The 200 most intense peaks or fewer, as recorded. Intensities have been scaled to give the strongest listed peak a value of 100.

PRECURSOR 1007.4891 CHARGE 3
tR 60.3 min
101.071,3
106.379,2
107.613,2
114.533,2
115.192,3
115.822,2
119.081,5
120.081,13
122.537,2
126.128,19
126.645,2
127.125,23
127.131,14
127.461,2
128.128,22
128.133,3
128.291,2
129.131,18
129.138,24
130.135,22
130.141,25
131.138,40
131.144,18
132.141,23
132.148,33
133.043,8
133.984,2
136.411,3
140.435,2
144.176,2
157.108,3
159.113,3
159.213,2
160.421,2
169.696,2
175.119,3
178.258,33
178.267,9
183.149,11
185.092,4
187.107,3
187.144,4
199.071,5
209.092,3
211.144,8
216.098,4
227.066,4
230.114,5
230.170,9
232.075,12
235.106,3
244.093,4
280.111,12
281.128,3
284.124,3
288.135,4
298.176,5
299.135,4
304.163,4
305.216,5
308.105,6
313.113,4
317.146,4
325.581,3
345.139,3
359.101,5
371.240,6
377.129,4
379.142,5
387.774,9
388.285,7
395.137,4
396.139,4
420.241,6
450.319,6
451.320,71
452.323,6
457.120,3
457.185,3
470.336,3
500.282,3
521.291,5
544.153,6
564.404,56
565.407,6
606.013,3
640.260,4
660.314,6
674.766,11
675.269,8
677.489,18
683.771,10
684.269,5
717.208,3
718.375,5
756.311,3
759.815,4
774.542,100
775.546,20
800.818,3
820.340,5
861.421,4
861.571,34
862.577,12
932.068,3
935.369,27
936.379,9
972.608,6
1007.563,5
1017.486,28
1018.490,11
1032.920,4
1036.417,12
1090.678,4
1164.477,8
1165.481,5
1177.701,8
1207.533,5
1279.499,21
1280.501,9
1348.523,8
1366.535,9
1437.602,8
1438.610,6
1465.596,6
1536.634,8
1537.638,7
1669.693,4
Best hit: TLREC[+57.0215]C[+57.0215]DTQDSVAC[+57.0215]FSTQSPLLK[+304.2071] [secure]
Elemental formula: C119[13C]7H207N33[15N]2O44S3 | Calculated mass: 3019.4374 Da | Explained intensity: 79% | Bonds covered: 18 of 22 | Protein's organism: Mus musculus | Order taken from the database: T1-R3, C14-F15, T17-Q18
Matched peaks:
mz,ion
451.320,y1 +K[+304.2071]
564.404,y2 +L
677.489,y3 +L
774.542,y4 +P
387.774,y4++
861.571,y5 +S
1090.678,y7 +TQ
1177.701,y8 +S
371.240,b3 +TLR
500.282,b4 +E
660.314,b5 +C[+57.0215]
820.340,b6 +C[+57.0215]
935.369,b7 +D
1036.417,b8 +T
1164.477,b9 +Q
1279.499,b10 +D
640.260,b10++
1366.535,b11 +S
683.771,b11++
1465.596,b12 +V
1536.634,b13 +A
972.608,y6-NH3
1348.523,b11-H2O
674.766,b11-H2O++
759.815,b13-H2O++
187.144,a2
1437.602,a12
159.113,int SV-CO
183.149,int PL-CO
185.092,int SP
187.107,int SV
211.144,int PL
216.098,int QS
230.114,int TQ
232.075,int AC[+57.0215]
235.106,int FS
244.093,int QD
280.111,int C[+57.0215]F-CO
298.176,int SPL
299.135,int STQ-H2O
308.105,int C[+57.0215]F
317.146,int STQ
345.139,int DTQ
377.129,int C[+57.0215]FS-H2O
379.142,int AC[+57.0215]F
395.137,int C[+57.0215]FS
101.071,imm(Q)
120.081,imm(F)
133.043,imm(C(cam))
305.216,cleaved tag
126.128,reporter ion
127.125,reporter ion
127.131,reporter ion
128.128,reporter ion
128.133,reporter ion
129.131,reporter ion
129.138,reporter ion
130.135,reporter ion
130.141,reporter ion
131.138,reporter ion
131.144,reporter ion
132.141,reporter ion
132.148,reporter ion
452.323,y1 isotope
565.407,y2 isotope
675.269,b11-H2O++ isotope
684.269,b11++ isotope
775.546,y4 isotope
862.577,y5 isotope
936.379,b7 isotope
1165.481,b9 isotope
1280.501,b10 isotope
1438.610,a12 isotope
1537.638,b13 isotope

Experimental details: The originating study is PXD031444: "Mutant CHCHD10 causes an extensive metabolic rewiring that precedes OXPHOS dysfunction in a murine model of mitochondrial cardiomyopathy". Sample: Mus musculus. Enzyme: trypsin. Recorded with HCD fragmentation (instrument: Orbitrap Fusion Lumos).